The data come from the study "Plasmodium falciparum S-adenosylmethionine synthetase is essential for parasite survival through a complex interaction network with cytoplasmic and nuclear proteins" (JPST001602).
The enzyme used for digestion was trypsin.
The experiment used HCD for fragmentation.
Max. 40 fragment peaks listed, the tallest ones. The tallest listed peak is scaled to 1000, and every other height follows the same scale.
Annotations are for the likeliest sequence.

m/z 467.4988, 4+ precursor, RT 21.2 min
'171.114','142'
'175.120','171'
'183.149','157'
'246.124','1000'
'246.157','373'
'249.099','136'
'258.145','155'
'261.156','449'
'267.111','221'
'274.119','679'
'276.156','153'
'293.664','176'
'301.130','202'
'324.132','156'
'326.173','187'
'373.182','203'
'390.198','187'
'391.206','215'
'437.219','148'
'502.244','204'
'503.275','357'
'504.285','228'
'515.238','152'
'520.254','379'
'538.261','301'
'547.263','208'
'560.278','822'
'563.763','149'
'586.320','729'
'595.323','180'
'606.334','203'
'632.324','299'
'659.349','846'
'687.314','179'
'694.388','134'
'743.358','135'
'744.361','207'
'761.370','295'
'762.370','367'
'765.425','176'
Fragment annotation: 261.156: y2, 293.664: y5²⁺, 586.320: y5, 606.334: y11²⁺, 632.324: b11-H2O²⁺
Suggested sequence: INQYHPSAELKPLDNK
Est. probability: 0.60
Alternative assignments: anything else 0.40
Measured neutral mass: 1865.966 Da